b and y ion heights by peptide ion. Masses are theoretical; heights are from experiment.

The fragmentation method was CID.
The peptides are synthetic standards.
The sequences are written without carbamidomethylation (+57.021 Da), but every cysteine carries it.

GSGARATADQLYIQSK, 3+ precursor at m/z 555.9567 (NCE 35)
234.145 4 y2
319.679 3 y5^2
362.203 8 y3
376.221 5 y6^2
394.188 8 b9^2
429.220 2 b5
440.250 10 y7^2
458.218 31 b10^2
475.287 35 y4
497.764 6 y8^2
500.258 2 b6
514.760 57 b11^2
533.282 5 y9^2
596.291 25 b12^2
601.305 5 b7
638.351 100 y5
652.833 12 b13^2
672.342 7 b8
697.375 2 y12^2
716.863 13 b14^2
732.894 2 y13^2
751.435 31 y6
760.379 8 b15^2
761.405 18 y14^2
787.369 7 b9
879.493 3 y7
915.428 11 b10
994.520 1 y8
1028.512 3 b11

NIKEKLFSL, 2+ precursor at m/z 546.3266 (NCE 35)
219.134 18 y2
228.134 16 b2
243.140 3 b4^2
356.229 5 b3
363.729 2 b6^2
366.202 8 y3
432.763 55 y7^2
437.263 11 b7^2
479.286 7 y4
480.779 91 b8^2
485.272 14 b4
489.305 56 y8^2
607.381 13 y5
613.367 8 b5
726.451 15 b6
736.424 48 y6
864.519 100 y7
873.519 25 b7
960.551 9 b8
977.603 2 y8

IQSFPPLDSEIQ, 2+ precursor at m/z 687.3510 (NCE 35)
242.150 4 b2
260.160 4 y2
329.182 2 b3
389.203 1 y3
476.235 33 y4
573.303 4 b5
591.262 21 y5
670.356 3 b6
783.440 24 b7
801.399 7 y7
898.452 100 y8
985.499 2 b9
1045.520 2 y9
1114.542 7 b10
1227.626 14 b11

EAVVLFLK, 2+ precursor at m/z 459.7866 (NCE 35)
147.113 3 y1
201.087 3 b2
260.197 15 y2
300.155 2 b3
359.747 11 y6^2
395.265 8 y7^2
407.265 63 y3
520.349 100 y4
619.418 25 y5
718.486 5 y6

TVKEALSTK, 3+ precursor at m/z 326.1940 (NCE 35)
147.113 6 y1
168.100 4 y3^2
201.123 17 b2
224.642 9 y4^2
229.634 1 b4^2
248.160 22 y2
260.160 1 y5^2
265.153 6 b5^2
335.193 68 y3
365.211 2 b7^2
388.729 100 y7^2
415.735 4 b8^2
438.263 22 y8^2
448.277 12 y4
458.261 2 b4
519.314 1 y5
529.298 17 b5
642.382 1 b6

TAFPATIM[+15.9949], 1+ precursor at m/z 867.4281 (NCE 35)
279.137 2 y2
380.185 5 y3
488.250 3 b5
548.275 100 y5
589.298 14 b6
695.343 40 y6
702.382 46 b7

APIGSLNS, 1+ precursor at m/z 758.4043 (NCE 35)
220.093 2 y2
282.181 7 b3
333.177 3 y3
339.203 11 b4
420.209 5 y4
426.235 26 b5
477.230 23 y5
539.319 77 b6
590.314 30 y6
653.362 100 b7
687.367 30 y7

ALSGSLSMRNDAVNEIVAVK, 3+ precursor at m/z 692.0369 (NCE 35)
246.181 2 y2
272.160 2 b3
317.218 3 y3
386.732 1 y7^2
416.287 4 y4
436.266 3 y8^2
452.239 2 b9^2
471.785 1 y9^2
509.261 2 b10^2
529.371 7 y5
566.774 6 b11^2
586.320 4 y11^2
602.293 14 b12^2
616.330 3 b7
651.827 17 b13^2
658.413 6 y6
664.370 8 y12^2
708.849 2 b14^2
729.890 9 y13^2
772.456 25 y7
773.370 31 b15^2
829.912 16 b16^2
871.525 13 y8
873.464 8 y16^2
879.446 7 b17^2
901.975 18 y17^2
903.472 6 b9
914.965 7 b18^2
942.562 5 y9
945.491 100 y18^2
964.499 16 b19^2
1057.589 1 y10
1203.579 1 b12

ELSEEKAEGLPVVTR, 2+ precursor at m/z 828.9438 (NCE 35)
276.167 3 y2
375.235 6 y3
458.717 1 b8^2
459.209 2 b4
474.303 3 y4
535.322 10 y10^2
543.769 1 b10^2
571.356 78 y5
588.251 6 b5
592.296 1 b11^2
599.843 7 y11^2
664.364 4 y12^2
684.440 12 y6
707.880 24 y13^2
716.346 4 b6
741.462 73 y7
764.422 9 y14^2
787.383 14 b7
870.504 60 y8
916.426 18 b8
941.541 100 y9
973.447 3 b9
1069.636 37 y10
1086.531 14 b10
1198.679 14 y11
1282.652 2 b12
1327.722 2 y12
1381.721 3 b13
1414.754 3 y13
1482.769 2 b14

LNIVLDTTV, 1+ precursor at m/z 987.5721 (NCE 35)
341.218 2 b3
440.287 8 b4
548.293 6 y5
553.371 17 b5
647.361 5 y6
668.398 18 b6
760.445 8 y7
769.445 52 b7
870.493 100 b8
874.488 5 y8

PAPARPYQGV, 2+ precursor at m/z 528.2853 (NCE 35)
169.097 10 b2
337.187 1 b4
441.235 11 b8^2
444.240 100 y8^2
469.746 11 b9^2
479.759 5 y9^2
493.288 17 b5
563.282 7 y5
719.383 3 y6
753.404 2 b7
790.421 2 y7
881.463 1 b8
887.473 64 y8
958.510 2 y9

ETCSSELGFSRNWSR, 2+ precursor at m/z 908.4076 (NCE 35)
448.230 4 y3
476.741 1 y7^2
478.160 1 b4
505.252 3 y8^2
562.273 48 y4
626.315 3 y10^2
669.831 5 y11^2
694.235 2 b6
713.347 11 y12^2
718.374 3 y5
777.836 3 b13^2
793.362 8 y13^2
805.406 4 y6
807.319 1 b7
843.886 100 y14^2
864.340 5 b8
952.475 1 y7
1009.496 4 y8
1122.580 6 y9
1254.542 7 b11
1368.585 4 b12
1425.687 1 y12
1554.664 3 b13
1641.696 8 b14

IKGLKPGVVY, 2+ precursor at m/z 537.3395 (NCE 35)
182.081 8 y1
242.186 13 b2
281.150 9 y2
299.208 3 b3
397.268 2 b8^2
412.292 8 b4
437.239 4 y4
446.803 52 b9^2
480.797 53 y9^2
540.387 2 b5
637.440 3 b6
662.387 11 y6
694.461 2 b7
775.471 4 y7
793.529 17 b8
832.493 100 y8
892.598 14 b9